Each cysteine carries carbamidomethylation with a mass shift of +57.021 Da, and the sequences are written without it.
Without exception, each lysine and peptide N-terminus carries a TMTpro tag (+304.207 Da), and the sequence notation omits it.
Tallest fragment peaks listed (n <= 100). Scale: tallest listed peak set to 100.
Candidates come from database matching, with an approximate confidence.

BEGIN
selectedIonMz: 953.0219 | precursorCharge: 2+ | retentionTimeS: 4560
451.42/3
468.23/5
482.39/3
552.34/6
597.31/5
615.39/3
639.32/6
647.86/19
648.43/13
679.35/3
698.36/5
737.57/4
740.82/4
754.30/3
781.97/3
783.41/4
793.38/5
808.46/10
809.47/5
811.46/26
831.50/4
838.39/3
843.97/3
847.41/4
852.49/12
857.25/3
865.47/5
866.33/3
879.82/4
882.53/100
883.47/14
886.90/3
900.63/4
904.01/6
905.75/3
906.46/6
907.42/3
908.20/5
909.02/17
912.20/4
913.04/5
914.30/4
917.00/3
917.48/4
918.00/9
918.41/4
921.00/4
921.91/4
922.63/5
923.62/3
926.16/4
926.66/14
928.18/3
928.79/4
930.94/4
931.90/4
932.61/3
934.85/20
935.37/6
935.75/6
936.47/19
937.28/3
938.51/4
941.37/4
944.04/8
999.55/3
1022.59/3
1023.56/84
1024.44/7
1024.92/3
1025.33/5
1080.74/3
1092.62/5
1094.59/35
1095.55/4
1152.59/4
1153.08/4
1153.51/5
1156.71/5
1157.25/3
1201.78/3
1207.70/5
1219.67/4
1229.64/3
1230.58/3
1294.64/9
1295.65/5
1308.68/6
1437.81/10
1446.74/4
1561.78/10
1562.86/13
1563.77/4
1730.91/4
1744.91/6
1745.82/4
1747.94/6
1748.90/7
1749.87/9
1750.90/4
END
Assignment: YETLPDPVAGVGQVR, 99%
Modifications: only the fixed ones
Precursor mass error: -1.9 ppm
Explained intensity: 44%
Bond coverage: 9 of 14
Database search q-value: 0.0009
Organism: Streptomyces formicae
Precursor neutral mass: 1904.029 Da
Residues the ladder does not order: P5-D6, P7-V8, G10-V11, G12-V14
Peaks accounted for: 468.23 (b1), 615.39 (y6), 698.36 (b3), 783.41 (a4), 793.38 (b4-H2O), 811.46 (b4), 865.47 (y9-NH3), 866.33 (y9-NH3 iso1), 882.53 (y9), 883.47 (y9 iso1), 1023.56 (b6), 1024.44 (b6 iso1), 1092.62 (a7), 1094.59 (y11), 1095.55 (y11 iso1), 1207.70 (y12), 1219.67 (b8), 1308.68 (y13), 1437.81 (y14), 1446.74 (b11), 1730.91 (b14)

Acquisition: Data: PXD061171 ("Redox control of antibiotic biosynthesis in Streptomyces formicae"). The biological material was derived from Streptomyces formicae. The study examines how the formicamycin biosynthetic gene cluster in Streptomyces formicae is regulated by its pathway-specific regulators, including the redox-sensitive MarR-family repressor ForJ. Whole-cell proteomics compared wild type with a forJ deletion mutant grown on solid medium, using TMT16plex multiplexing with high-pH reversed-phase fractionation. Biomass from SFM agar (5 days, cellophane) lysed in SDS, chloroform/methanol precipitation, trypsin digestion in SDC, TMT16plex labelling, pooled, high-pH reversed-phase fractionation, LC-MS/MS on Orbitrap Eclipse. Digestion protease: trypsin. Instrument = Orbitrap Eclipse; fragmentation = CID. MS2 resolution: low (0.5 m/z tolerance).